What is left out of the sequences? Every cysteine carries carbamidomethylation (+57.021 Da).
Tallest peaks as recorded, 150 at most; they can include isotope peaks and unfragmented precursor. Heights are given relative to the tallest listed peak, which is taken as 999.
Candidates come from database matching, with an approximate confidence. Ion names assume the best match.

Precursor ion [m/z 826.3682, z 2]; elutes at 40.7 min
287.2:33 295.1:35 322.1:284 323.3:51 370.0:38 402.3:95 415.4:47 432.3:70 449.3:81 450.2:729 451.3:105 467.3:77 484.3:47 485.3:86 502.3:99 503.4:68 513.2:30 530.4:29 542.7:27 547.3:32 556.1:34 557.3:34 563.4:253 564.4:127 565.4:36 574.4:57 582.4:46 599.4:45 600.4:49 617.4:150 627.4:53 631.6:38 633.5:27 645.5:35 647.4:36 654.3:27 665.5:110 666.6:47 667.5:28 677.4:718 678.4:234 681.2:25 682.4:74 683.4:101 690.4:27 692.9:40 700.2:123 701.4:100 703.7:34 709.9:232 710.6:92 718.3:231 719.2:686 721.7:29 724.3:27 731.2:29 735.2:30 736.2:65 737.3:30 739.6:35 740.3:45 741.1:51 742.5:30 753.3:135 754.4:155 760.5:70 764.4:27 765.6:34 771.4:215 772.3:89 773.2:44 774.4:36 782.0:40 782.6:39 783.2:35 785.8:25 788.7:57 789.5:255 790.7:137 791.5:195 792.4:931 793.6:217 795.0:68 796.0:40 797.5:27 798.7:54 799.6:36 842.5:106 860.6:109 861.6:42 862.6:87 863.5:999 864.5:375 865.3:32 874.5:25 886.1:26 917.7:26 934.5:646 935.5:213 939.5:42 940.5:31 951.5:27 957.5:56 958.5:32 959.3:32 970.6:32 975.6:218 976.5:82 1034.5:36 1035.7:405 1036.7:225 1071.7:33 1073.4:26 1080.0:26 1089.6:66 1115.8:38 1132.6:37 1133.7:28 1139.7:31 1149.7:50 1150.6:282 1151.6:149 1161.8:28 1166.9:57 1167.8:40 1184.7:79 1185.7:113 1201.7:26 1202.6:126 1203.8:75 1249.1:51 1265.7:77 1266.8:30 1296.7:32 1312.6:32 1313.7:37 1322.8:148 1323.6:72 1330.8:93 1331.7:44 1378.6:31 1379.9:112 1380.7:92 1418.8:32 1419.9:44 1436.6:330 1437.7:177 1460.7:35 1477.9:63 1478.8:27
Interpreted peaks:
mz,ion
322.1,y(2)
432.3,y(3)-H2O
450.2,y(3)
451.3,y(3) iso1
484.3,b(6)-H2O
502.3,b(6)
563.4,y(4)
564.4,y(4) iso1
617.4,b(7)
677.4,y(5)
678.4,y(5) iso1
700.2,b(8)-H2O
709.9,y(14)-H2O^2+
718.3,b(8)
719.2,y(14)^2+
771.4,b(9)-H2O
772.3,b(9)-H2O iso1
792.4,y(6)
793.6,y(6) iso1
863.5,y(7)
864.5,y(7) iso1
934.5,y(8)
935.5,y(8) iso1
1035.7,y(9)
1036.7,y(9) iso1
1132.6,y(10)-H2O
1133.7,y(10)-H2O iso1
1150.6,y(10)
1151.6,y(10) iso1
1202.6,b(13)
1312.6,b(14)-H2O
1436.6,y(14)
1437.7,y(14) iso1
1460.7,b(15)-NH3
Top hit: SQGGGDDTAAN[+0.9840]NIQFR (90%); SQGGGDDTAANN[+0.9840]IQFR (10%)
The peaks do not settle the modification site.
Modified residues: deamidation on N11 | Monoisotopic mass: 1650.7234 Da | Precursor error: -0.9 ppm | Backbone bonds with an ion: 10 of 15 | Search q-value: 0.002 | Source protein: Vitelline membrane outer layer protein 1 (VMO1, P41366) | Protein positions: 114-129

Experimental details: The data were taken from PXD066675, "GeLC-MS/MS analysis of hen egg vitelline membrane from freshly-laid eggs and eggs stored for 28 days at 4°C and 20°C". Species: Gallus gallus. Sample details: strain: Lohmann Tradition laying hens; material: egg vitelline membrane; time: 28 days storage; treatment: storage at 20 °C. Peptides were produced with trypsin as the protease. Measurements were performed with LTQ Orbitrap Velos as the instrument. Low-resolution MS/MS; allow 0.5 m/z on fragment masses.